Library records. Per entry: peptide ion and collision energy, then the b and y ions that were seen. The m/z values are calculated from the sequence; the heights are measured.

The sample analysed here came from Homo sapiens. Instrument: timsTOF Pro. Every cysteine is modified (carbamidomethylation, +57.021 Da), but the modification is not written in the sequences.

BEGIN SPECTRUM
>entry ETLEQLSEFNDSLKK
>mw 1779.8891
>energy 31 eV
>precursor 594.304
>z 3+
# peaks
1308.679[0.129] y11
1180.621[0.313] y10
1067.537[0.441] y9
980.505[0.196] y8
851.462[0.631] y7
775.907[0.413] y13++
714.367[0.363] b6
704.394[0.609] y6
590.814[0.615] y10++
590.351[0.581] y5
534.272[1.000] y9++
490.756[0.894] y8++
473.224[0.380] b4
END SPECTRUM

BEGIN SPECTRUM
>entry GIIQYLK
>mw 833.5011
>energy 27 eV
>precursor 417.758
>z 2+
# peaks
777.487[0.520] y6
664.403[0.860] y5
551.319[1.000] y4
423.260[0.980] y3
260.197[0.980] y2
END SPECTRUM

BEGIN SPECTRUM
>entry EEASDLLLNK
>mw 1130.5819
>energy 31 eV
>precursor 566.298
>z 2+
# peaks
873.504[0.612] y8
802.467[0.530] y7
758.357[0.618] b7
715.435[0.486] y6
600.408[0.328] y5
487.324[1.000] y4
374.240[0.388] y3
END SPECTRUM

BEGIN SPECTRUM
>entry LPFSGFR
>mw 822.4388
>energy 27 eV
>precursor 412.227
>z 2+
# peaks
710.362[0.250] y6
649.334[0.098] b6
613.309[1.000] y5
466.241[0.224] y4
358.213[0.150] b3
322.187[0.190] y2
END SPECTRUM

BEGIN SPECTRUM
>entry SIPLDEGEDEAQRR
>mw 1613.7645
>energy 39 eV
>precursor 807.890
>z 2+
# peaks
1414.656[0.835] y12
960.449[0.516] y8
956.421[0.495] b9
841.394[0.619] b8
712.351[0.423] b7
659.358[1.000] y5
END SPECTRUM

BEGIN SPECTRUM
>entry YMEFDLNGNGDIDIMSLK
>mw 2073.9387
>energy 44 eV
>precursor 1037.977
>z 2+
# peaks
1276.620[0.233] y12
1162.577[0.515] y11
991.513[0.190] y9
934.491[0.276] y8
799.333[0.509] b6
706.380[0.497] y6
686.249[0.479] b5
478.269[0.699] y4
424.154[1.000] b3
347.229[0.534] y3
END SPECTRUM

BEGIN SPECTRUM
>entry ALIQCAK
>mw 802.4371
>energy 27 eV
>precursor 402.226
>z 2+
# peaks
732.407[0.354] y6
619.323[0.973] y5
586.302[0.286] b5
506.239[0.351] y4
378.181[1.000] y3
218.150[0.292] y2
END SPECTRUM

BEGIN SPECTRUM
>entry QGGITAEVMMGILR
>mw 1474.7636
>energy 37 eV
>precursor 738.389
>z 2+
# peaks
1347.712[0.399] y13
1290.691[0.260] y12
1233.669[0.410] y11
1120.585[1.000] y10
1075.491[0.283] b11
1019.538[0.584] y9
948.501[0.873] y8
887.429[0.353] b9
819.458[0.578] y7
756.389[0.237] b8
720.390[0.480] y6
589.349[0.555] y5
528.278[0.833] b6
458.309[0.971] y4
457.241[0.237] b5
401.287[0.457] y3
356.193[0.607] b4
288.203[0.410] y2
243.109[0.919] b3
END SPECTRUM

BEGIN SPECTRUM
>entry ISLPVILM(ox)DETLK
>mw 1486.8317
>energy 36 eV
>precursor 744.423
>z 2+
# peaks
1374.755[0.332] y12
1174.639[0.886] y10
978.518[0.366] y8
865.434[1.000] y7
752.349[0.480] y6
END SPECTRUM